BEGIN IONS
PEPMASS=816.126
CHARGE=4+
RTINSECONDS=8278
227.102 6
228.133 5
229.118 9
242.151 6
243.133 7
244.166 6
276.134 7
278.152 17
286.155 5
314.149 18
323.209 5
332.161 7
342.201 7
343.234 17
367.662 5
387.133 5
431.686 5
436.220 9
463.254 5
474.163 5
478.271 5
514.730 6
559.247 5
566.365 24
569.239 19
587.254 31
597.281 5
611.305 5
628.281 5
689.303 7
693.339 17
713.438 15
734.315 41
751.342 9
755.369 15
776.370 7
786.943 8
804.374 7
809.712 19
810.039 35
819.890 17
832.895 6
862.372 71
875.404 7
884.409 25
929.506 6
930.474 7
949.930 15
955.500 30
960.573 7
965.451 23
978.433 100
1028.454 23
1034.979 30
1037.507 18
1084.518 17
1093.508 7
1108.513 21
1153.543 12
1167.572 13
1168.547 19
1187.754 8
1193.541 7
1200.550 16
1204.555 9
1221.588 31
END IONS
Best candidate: C(+57.02)PESLFQPSFLGMESC(+57.02)GIHETVYNSIMK
Match probability: 98%
Calculated monoisotopic mass: 3260.4651 Da; Bonds covered: 18 of 27; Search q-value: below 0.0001; Precursor neutral mass: 3260.475 Da
Fragment assignments:
* 227.10 = int. PE
* 276.13 = int. FQ
* 278.15 = y2
* 314.15 = int. PSF-H2O
* 332.16 = int. PSF
* 387.13 = b3
* 474.16 = b4
* 478.27 = y4
* 569.24 = b5-H2O
* 587.25 = b5
* 611.31 = y10++
* 734.32 = b6
* 755.37 = y6
* 776.37 = y13++
* 819.89 = y14++
* 862.37 = b7
* 875.40 = y15-H2O++
* 884.41 = y15++
* 949.93 = y16++
* 955.50 = y8
* 978.43 = y17++
* 1028.45 = b9-H2O
* 1034.98 = y18++
* 1084.52 = y9
* 1108.51 = y19++
* 1193.54 = b10
* 1200.55 = y21++
* 1204.56 = y10-NH3
* 1221.59 = y10

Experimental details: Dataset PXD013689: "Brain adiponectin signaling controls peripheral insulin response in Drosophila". Sample species: Drosophila melanogaster. Anti-Myc µMACS immunoprecipitation from whole larval lysate, SDS elution, trypsin digestion, nanoLC-MS/MS on EASY-nLC 1000 with Q Exactive Plus; Mascot/Proline identification, spectral-count quantification with an edgeR negative-binomial test. The sample: material: whole larvae lysate; extract: anti-Myc immunoprecipitation. The digest was prepared with trypsin.